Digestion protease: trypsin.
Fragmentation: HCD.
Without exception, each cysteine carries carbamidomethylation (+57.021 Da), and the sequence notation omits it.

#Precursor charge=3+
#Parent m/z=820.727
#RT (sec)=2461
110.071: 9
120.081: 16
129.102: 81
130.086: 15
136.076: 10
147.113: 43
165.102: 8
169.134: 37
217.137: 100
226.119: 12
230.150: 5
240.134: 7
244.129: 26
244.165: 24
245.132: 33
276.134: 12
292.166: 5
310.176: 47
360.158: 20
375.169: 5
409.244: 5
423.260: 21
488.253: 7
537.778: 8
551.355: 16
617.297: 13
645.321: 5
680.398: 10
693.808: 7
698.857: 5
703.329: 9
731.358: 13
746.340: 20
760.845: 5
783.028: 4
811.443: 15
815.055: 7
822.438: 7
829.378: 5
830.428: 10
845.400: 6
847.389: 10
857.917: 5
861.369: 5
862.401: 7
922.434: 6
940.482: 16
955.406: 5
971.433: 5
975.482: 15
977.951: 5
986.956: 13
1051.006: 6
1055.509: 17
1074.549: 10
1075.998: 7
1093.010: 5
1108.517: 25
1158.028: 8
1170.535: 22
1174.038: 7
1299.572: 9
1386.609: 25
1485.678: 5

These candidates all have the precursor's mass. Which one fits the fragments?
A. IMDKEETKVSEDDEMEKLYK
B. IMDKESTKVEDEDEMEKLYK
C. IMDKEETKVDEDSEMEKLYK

A

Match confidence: high, 99%
Peaks accounted for:
mz,ion
147.113,y1
310.176,y2
423.260,y3
551.355,y4
680.398,y5
811.443,y6
940.482,y7
1055.509,y8
1170.535,y9
1299.572,y10
1386.609,y11
693.808,y11^2+
1485.678,y12
857.917,y14^2+
922.434,y15^2+
986.956,y16^2+
1051.006,y17^2+
1108.517,y18^2+
1174.038,y19^2+
783.028,y19^3+
245.132,b2
360.158,b3
488.253,b4
617.297,b5
746.340,b6
847.389,b7
975.482,b8
1074.549,b9
537.778,b9^2+
703.329,b12^2+
760.845,b13^2+
955.406,b16^2+
1075.998,b18^2+
129.102,y1-18
130.086,y1-17
292.166,y2-18
977.951,y16-18^2+
829.378,b7-18
217.137,a2
230.150,internal TK
244.129,internal DK
375.169,internal MDK
136.076,immonium Y